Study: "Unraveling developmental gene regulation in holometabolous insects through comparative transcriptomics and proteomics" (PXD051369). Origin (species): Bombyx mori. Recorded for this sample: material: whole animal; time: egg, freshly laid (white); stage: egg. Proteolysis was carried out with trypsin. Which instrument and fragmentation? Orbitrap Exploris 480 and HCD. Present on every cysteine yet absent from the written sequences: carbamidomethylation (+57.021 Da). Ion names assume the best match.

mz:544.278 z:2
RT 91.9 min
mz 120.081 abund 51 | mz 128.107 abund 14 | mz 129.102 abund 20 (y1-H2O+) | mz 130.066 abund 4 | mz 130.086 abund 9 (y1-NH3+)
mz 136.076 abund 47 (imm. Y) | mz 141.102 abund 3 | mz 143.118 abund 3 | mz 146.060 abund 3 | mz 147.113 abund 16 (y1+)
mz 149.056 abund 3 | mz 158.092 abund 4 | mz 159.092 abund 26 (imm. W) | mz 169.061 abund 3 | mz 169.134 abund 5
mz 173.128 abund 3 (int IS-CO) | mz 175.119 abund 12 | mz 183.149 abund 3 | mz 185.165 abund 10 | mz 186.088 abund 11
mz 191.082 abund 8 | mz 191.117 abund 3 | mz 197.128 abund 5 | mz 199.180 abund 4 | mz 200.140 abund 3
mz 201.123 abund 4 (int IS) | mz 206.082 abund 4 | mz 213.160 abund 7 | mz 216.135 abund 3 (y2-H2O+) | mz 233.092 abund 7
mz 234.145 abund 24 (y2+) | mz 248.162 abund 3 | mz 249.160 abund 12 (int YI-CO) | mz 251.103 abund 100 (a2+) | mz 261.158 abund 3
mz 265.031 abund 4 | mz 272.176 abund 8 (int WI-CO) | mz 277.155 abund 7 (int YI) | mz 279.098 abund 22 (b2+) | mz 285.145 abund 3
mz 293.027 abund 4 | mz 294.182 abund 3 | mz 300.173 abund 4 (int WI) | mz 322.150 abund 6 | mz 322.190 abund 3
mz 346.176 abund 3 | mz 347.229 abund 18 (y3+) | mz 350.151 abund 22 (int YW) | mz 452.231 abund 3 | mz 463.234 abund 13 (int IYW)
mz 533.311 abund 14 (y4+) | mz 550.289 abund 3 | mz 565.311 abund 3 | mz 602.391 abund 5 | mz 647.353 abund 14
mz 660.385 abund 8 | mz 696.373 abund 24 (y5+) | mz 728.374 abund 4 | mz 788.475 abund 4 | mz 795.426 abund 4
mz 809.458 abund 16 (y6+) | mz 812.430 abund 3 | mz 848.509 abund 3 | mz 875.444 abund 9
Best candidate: DYIYWISK - confident
Mods: none
Explained intensity: 61%
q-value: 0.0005